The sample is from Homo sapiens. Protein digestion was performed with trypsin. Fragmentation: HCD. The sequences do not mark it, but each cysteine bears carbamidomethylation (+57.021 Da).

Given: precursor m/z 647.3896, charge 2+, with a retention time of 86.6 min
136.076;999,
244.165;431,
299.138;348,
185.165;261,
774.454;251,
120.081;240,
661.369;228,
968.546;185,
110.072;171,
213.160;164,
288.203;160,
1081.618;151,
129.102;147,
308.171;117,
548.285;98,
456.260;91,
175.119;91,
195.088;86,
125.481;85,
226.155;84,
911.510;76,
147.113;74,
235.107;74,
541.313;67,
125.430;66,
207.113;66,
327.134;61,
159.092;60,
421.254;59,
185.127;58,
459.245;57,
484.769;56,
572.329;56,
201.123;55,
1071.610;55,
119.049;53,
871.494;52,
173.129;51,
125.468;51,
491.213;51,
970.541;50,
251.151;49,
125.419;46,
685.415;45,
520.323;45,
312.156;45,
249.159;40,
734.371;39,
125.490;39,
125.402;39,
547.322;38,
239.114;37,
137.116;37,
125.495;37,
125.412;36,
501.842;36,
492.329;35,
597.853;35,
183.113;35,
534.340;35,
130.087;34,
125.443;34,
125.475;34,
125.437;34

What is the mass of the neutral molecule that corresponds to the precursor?
It comes to 1292.765 Da, via (m/z − 1.00728) × 2.

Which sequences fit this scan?
  VLLGHLLMELR	99%

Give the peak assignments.
H immonium at 110.072, y1 at 175.119, a2 at 185.165, b2 at 213.160, y2 at 288.203, internal-LGH at 308.171, internal-LLGH at 421.254, y7++ at 456.260, y8++ at 484.769, a5 at 492.329, b5 at 520.323, y9++ at 541.313, y4 at 548.285, y10++ at 597.853, y5 at 661.369, y6 at 774.454, y7 at 911.510, y9 at 1081.618

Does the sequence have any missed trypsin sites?
No, none.

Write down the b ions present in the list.
b2 and b5.